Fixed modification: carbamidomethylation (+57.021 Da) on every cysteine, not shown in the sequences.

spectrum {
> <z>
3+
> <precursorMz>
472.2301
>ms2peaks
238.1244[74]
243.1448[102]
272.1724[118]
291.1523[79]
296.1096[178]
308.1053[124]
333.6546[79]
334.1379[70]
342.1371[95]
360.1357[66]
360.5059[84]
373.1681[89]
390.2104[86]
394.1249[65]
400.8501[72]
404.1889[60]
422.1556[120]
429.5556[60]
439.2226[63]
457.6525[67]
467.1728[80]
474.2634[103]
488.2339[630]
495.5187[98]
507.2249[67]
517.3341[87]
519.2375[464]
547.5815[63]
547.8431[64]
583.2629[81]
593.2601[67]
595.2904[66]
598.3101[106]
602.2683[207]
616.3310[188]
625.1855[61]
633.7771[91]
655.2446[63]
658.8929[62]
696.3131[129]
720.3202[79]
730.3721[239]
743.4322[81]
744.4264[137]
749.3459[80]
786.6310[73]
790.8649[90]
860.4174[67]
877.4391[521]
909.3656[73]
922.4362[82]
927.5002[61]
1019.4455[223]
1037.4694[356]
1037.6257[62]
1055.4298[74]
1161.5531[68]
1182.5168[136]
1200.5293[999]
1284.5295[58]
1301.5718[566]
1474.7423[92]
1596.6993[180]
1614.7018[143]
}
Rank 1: LTYCFNKPEDK, probable, 90%
Chemical formula: C63H95N15O20S; Monoisotopic mass: 1413.6599 Da; Precursor error: +6.1 ppm; Bond coverage: 7 of 10; Protein's organism: Mus musculus; Measured neutral mass: 1413.668 Da; Termini: one end was not made by the enzyme; Residues the ladder does not order: P8-K11
What each peak is: 488.2339 (y4), 616.3310 (y5 +K), 730.3721 (y6 +N), 877.4391 (y7 +F), 439.2226 (y7++), 1037.4694 (y8 +C), 519.2375 (y8++), 1200.5293 (y9 +Y), 400.8501 (y9+++), 1301.5718 (y10 +T), 373.1681 (y3-H2O), 860.4174 (y7-NH3), 1182.5168 (y9-H2O), 243.1448 (internal-NK), 308.1053 (internal-CF), 390.2104 (internal-FNK)

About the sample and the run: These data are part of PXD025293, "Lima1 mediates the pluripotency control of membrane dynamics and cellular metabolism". Biological source: Mus musculus. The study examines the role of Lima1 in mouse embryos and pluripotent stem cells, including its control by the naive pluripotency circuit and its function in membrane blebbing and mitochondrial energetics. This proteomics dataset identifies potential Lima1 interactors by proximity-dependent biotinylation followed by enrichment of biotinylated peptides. Sample conditions: treatment: proximity-dependent biotinylation of Lima1 interactors; extract: anti-biotin antibody enrichment of biotinylated peptides. Proteins were cut into peptides with trypsin. Measurements were performed with timsTOF Pro as the instrument. The peak lists were processed by MaxQuant, which moves fragments of known charge to their 1+ m/z.